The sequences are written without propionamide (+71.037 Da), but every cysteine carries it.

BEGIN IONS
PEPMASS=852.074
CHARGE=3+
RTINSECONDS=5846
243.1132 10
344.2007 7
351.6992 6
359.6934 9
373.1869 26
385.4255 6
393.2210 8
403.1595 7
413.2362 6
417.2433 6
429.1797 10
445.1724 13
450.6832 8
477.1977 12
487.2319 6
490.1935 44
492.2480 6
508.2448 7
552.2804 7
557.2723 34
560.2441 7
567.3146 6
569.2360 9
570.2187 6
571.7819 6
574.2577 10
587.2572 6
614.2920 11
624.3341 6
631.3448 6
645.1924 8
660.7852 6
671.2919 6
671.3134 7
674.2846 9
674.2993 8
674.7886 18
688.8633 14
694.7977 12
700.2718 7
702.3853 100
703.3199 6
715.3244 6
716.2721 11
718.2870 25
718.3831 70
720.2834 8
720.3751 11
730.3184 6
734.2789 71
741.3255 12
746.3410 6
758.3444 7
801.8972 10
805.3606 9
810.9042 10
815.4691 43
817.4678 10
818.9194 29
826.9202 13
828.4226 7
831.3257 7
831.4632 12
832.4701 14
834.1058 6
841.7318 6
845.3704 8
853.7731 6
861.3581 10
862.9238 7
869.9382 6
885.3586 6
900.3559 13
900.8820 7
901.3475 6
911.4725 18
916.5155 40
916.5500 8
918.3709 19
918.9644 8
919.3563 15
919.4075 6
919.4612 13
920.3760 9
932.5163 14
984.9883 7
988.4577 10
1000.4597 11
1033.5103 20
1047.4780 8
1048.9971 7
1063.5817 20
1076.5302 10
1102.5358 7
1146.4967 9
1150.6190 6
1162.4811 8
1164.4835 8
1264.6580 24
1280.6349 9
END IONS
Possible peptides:
1. [Formyl]-QFDSPMPSPFQGGSFTLPLDVMK - likely, 75%
2. QFDS[Formyl]PMPSPFQGGSFTLPLDVMK - unlikely, 5%
The fragments leave the site open.
Precursor neutral mass: 2553.200 Da
Matched peaks under the best match: y6++ = 351.70; PFQ internal = 373.19; PFQGG internal = 487.23; y4 = 492.25; PSPFQ internal = 557.27; PFQGGS internal = 574.26; PSPFQG internal = 614.29; y6 = 702.39; b6-H2O = 716.27; b6 = 734.28; y7 = 815.47; y15++ = 818.92; b7 = 831.33; b8-H2O = 900.36; b8-NH3 = 901.35; y8 = 916.52; b8 = 918.37; y9 = 1063.58; y10 = 1150.62; b10 = 1162.48; y12 = 1264.66

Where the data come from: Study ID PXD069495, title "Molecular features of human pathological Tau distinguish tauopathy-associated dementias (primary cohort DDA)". Material from Homo sapiens was analysed. The sample: material: cerebral cortex; clinical group: chronic traumatic encephalopathy; extract: sarkosyl-insoluble fraction. The proteins had been digested by trypsin. The data come from timsTOF Pro.